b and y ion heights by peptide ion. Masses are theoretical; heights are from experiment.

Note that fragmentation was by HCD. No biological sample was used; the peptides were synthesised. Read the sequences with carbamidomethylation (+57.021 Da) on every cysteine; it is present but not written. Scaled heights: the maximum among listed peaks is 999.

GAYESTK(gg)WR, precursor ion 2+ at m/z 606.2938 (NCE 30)
129.066 40 b2
175.119 120 y1
292.129 180 b3
361.198 230 y2
396.212 20 y5++
421.172 50 b4
460.733 20 y6++
542.265 110 y7++
577.783 10 y8++
603.336 150 y3
704.384 240 y4
791.416 999 y5
851.389 20 b7
920.458 579 y6
1083.522 120 y7

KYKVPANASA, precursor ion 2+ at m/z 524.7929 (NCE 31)
177.087 953 y2
248.124 184 y3
292.166 230 b2
401.235 264 b7++
436.753 999 b8++
480.269 815 b9++
519.329 815 b4
530.257 907 y6
687.419 172 b6
757.420 264 y8
801.462 299 b7
872.499 425 b8
920.484 253 y9

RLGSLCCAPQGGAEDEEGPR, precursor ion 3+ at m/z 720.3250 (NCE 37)
175.119 80 y1
264.169 40 b5++
270.192 20 b2
272.172 70 y2
327.214 30 b3
329.193 509 y3
344.184 60 b6++
414.246 340 b4
424.199 20 b7++
458.236 220 y4
459.718 20 b8++
527.330 430 b5
572.747 20 y11++
587.278 470 y5
600.784 20 b11++
621.273 100 y12++
687.361 310 b6
702.305 300 y6
831.348 230 y7
847.391 390 b7
902.385 180 y8
918.428 619 b8
959.406 280 y9
1015.481 20 b9
1016.428 999 y10
1143.540 40 b10
1144.487 190 y11
1200.561 20 b11
1241.539 539 y12
1312.576 30 y13

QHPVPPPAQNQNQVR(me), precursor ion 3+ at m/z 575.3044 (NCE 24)
189.135 280 y1
266.125 120 b2
280.153 509 b5++
288.203 120 y2
328.679 999 b6++
377.206 380 b7++
386.707 220 y6++
412.724 340 b8++
450.736 380 y7++
462.246 490 b4
476.754 250 b9++
530.305 619 y4
533.775 110 b10++
534.781 80 y9++
559.299 400 b5
583.307 220 y10++
631.834 619 y11++
658.363 370 y5
772.406 989 y6
824.441 460 b8
900.465 290 y7
971.502 220 y8
1068.554 100 y9

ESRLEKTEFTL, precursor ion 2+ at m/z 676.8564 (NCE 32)
132.102 163 y1
233.150 836 y2
373.183 224 b3
380.218 143 y3
422.730 224 b7++
486.267 163 b4
487.251 469 b8++
560.785 469 b9++
611.309 571 b10++
612.335 326 y10++
615.310 897 b5
738.403 82 y6
743.405 693 b6
844.452 367 b7
867.446 20 y7
973.495 999 b8
980.530 20 y8
1120.563 408 b9
1221.611 41 b10

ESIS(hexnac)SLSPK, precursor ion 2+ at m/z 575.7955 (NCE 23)
217.082 160 b2
244.166 579 y2
330.166 60 b3
331.198 999 y3
444.282 430 y4
531.314 719 y5

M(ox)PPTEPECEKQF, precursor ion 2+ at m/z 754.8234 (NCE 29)
245.095 310 b2
294.145 300 y2
422.240 270 y3
443.196 90 b4
572.238 460 b5
632.779 789 y10++
672.284 230 b11++
681.306 589 y11++
711.313 120 y5
798.334 90 b7
937.408 999 y7
1066.451 130 y8
1087.407 200 b9
1167.499 170 y9
1215.502 190 b10
1264.551 889 y10
1361.604 120 y11

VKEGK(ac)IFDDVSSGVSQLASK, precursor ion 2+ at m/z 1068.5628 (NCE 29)
147.113 240 y1
228.171 310 b2
234.145 819 y2
305.182 779 y3
357.213 300 b3
414.235 90 b4
418.266 669 y4
546.325 130 y5
584.340 679 b5
633.357 939 y6
697.424 929 b6
789.446 350 y8
795.904 110 b15++
844.493 360 b7
876.479 400 y9
916.475 100 b17++
959.520 420 b8
963.511 849 y10
1019.029 310 y19++
1062.579 490 y11
1074.547 430 b9
1173.615 450 b10
1177.606 659 y12
1292.633 619 y13
1439.701 999 y14
1503.769 110 b14
1552.785 519 y15
1718.859 120 b16
1779.912 100 y17